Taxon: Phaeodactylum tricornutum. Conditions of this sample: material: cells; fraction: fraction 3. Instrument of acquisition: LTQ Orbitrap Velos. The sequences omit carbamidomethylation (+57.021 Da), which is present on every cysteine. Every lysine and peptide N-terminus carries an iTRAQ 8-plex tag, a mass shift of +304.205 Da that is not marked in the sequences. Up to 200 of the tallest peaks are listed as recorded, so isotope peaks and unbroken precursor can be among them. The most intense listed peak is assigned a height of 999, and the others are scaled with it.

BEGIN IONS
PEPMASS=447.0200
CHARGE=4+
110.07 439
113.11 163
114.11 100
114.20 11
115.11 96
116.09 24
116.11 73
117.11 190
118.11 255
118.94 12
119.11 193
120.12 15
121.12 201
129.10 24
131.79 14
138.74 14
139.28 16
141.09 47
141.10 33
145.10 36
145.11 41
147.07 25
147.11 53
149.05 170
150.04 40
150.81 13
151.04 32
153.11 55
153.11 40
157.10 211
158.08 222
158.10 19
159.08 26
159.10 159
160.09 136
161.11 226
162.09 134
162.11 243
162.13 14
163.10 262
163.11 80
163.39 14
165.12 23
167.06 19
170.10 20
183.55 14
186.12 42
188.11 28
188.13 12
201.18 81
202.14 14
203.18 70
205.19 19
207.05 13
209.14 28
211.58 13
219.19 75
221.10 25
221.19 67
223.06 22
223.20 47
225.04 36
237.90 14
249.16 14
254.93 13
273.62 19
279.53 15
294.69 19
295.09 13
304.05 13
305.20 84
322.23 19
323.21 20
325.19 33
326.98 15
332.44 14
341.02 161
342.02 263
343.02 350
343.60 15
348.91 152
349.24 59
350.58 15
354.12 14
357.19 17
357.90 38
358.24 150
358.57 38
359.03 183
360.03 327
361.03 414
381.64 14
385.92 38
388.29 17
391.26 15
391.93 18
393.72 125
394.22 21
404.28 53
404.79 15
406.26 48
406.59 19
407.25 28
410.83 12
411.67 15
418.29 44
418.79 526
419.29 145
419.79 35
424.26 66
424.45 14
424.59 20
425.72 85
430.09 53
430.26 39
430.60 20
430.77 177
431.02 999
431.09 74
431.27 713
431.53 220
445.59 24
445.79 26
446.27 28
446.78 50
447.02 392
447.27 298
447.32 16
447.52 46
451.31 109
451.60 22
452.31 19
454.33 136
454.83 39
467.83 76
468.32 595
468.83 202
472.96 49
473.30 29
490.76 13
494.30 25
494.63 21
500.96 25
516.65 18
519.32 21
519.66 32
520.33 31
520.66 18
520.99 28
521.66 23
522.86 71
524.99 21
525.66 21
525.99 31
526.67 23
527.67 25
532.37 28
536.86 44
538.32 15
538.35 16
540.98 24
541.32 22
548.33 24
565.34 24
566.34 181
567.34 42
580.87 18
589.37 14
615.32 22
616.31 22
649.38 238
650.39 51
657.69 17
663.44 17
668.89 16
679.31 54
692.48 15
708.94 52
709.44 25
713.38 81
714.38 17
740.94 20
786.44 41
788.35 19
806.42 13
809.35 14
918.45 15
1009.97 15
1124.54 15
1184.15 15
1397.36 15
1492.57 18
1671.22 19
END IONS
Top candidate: VKVHM[+15.9949]DK
ID confidence: firm, 99%
Next best: none in contention
Error: -13.3 ppm
Matched intensity: 49%
Bonds covered: 6 of 6
Residues whose order the peaks leave open: none
Ions assigned: precursor-CH4SO++++ at 431.02, precursor-CH4SO++++ isotope at 431.27, b3++ at 468.32, b2++ at 418.79, immonium H at 110.07, precursor++++ at 447.02, precursor++++ isotope at 447.27, reporter ion at 118.11, y3-CH4SO+ at 649.38, precursor-CH4SO++++ 2nd isotope at 431.53, b3++ isotope at 468.83, reporter ion at 121.12, reporter ion at 119.11, reporter ion at 117.11, y2+ at 566.34, reporter ion at 113.11, b4+++ at 358.24, b2++ isotope at 419.29, y4-CH4SO++ at 393.72, y1+ at 451.31, reporter ion at 114.11, reporter ion at 115.11, y4++ at 425.72, y3+ at 713.38, reporter ion at 116.11, b1+ at 404.28, y3-CH4SO+ isotope at 650.39, precursor++++ 2nd isotope at 447.52, b4++ at 536.86, y2+ isotope at 567.34, y4-CH4SO+ at 786.44, b4+++ isotope at 358.57, b2++ 2nd isotope at 419.79, y3-CH4SO++ at 325.19, b5+++ at 407.25, y2-H2O+ at 548.33, y4-CH4SO++ isotope at 394.22, y1+ isotope at 452.31, y3+ isotope at 714.38, y3++ at 357.19, reporter ion at 120.12